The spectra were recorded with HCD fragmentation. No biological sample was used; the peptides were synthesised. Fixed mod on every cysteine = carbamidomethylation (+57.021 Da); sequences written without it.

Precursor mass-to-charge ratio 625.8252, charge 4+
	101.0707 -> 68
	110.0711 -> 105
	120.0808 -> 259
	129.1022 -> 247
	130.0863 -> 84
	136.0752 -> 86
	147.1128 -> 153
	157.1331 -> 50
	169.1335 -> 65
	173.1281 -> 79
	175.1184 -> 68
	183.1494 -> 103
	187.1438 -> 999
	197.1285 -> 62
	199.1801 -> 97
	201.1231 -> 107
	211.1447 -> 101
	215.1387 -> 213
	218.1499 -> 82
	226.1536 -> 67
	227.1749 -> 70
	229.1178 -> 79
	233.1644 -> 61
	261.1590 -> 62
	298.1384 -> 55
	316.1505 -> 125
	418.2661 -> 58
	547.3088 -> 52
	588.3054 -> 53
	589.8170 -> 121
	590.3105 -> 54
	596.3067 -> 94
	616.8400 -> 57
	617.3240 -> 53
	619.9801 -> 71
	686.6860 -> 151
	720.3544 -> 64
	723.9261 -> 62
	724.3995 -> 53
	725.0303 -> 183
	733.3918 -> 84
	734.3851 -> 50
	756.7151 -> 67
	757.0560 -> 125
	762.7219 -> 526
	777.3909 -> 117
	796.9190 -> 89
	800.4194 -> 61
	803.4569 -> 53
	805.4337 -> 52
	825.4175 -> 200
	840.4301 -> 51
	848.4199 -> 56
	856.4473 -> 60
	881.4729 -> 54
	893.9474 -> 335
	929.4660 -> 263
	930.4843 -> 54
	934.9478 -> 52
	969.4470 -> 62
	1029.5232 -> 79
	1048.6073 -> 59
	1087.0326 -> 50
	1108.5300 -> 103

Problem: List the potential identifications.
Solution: TLLDSIAHGNRLTPYDWESLAK - 0.99

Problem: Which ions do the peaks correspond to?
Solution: 147.1128 is y1, 218.1499 is y2, 418.2661 is y4, 547.3088 is y5, 733.3918 is y6, 848.4199 is y7, 1108.5300 is y9, 825.4175 is y14++, 893.9474 is y15++, 596.3067 is y15+++, 929.4660 is y16++, 619.9801 is y16+++, 1029.5232 is y18++, 686.6860 is y18+++, 1087.0326 is y19++, 725.0303 is y19+++, 762.7219 is y20+++, 800.4194 is y21+++, 215.1387 is b2, 589.8170 is b11++, 129.1022 is y1-H2O, 130.0863 is y1-NH3, 201.1231 is y2-NH3, 197.1285 is b2-H2O, 187.1438 is a2, 199.1801 is internal LL-CO, 227.1749 is internal LL, 229.1178 is internal LD, 298.1384 is internal LDS-H2O, 316.1505 is internal LDS, 110.0711 is imm H, 136.0752 is imm Y

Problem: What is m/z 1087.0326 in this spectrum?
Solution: The peak at m/z 1087.0326 is assigned to y19++, which represents the last 19 residues (DSIAHGNRLTPYDWESLAK), charge 2+.

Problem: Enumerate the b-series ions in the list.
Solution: b2 and b11.

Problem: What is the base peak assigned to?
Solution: m/z 187.1438 is a2: the first 2 residues (TL), charge 1+, minus CO.

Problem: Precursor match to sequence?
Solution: Computed m/z 625.8262, giving -1.6 ppm error.